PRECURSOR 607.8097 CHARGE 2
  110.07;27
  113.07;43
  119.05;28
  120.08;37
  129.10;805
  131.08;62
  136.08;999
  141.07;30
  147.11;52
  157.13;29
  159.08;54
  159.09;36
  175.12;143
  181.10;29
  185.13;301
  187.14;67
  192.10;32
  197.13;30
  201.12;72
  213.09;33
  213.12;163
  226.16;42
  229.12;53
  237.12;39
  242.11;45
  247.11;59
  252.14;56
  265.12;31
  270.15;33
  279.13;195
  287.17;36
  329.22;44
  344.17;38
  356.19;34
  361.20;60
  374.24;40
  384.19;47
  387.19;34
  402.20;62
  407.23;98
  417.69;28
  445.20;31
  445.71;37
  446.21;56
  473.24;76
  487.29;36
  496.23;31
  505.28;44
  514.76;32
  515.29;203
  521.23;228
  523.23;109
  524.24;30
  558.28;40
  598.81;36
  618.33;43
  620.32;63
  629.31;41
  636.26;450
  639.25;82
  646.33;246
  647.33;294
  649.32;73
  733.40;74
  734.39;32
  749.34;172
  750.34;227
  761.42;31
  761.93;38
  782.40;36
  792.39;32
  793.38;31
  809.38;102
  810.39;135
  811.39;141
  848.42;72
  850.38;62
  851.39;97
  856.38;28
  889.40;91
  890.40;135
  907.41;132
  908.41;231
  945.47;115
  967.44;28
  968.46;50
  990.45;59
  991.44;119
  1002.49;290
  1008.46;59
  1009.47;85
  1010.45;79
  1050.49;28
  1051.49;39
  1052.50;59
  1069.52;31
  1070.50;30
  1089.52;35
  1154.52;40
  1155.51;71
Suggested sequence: [Delta:H(2)C(2)]-VSGPDLDMNLK
Match confidence: 0.70
Also possible: n/a
Neutral mass: 1213.605 Da
Matched peaks: 129.10: y1-H2O, 185.13: a2, 1002.49: y9, 213.12: b2, 945.47: y8, 473.24: y8++, 733.40: y6, 848.42: y7, 252.14: b3-H2O, 147.11: y1, 505.28: y4, 374.24: y3, 1051.49: b10-NH3, 598.81: precursor-H2O++, 1089.52: y10, 270.15: b3, 1050.49: b10-H2O

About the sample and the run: Derived from Mus musculus. Conditions of this sample: material: primary myoblasts; genotype: floxed control (Tnf flox); time: 2 days differentiation; extract: nuclear protein fraction. The digest was prepared with trypsin. The instrument was Orbitrap Exploris 480, and the fragmentation method was HCD.